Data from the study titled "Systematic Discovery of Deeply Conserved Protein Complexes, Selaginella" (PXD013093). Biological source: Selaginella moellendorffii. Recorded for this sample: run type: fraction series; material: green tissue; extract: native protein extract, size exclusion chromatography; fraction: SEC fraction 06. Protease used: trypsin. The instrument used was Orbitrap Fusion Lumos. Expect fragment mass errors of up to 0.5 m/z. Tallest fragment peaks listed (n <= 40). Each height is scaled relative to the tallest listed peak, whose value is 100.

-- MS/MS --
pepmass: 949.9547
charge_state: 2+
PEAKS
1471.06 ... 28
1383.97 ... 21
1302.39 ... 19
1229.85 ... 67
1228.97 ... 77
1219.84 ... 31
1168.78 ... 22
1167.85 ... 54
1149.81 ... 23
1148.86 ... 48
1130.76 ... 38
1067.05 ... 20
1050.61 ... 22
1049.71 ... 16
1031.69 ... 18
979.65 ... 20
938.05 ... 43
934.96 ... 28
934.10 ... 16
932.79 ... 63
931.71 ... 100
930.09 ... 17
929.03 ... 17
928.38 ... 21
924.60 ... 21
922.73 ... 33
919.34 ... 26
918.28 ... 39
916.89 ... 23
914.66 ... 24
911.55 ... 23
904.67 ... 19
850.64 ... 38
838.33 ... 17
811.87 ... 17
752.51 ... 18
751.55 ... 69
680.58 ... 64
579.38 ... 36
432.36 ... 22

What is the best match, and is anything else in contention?
VSEISSETSEVATFEQR (near certain)

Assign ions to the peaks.
y3 (432.36); y4 (579.38); y5 (680.58); y6 (751.55); y6 iso1 (752.51); y7 (850.64); y8 (979.65); b10-H2O (1031.69); b10 (1049.71); b11-H2O (1130.76); b11 (1148.86); b11 iso1 (1149.81); y10 (1167.85); y10 iso1 (1168.78); b12 (1219.84); y12 (1383.97); y13 (1471.06)

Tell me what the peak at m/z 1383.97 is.
m/z 1383.97 represents y12, namely the last 12 residues (SETSEVATFEQR), charge 1+.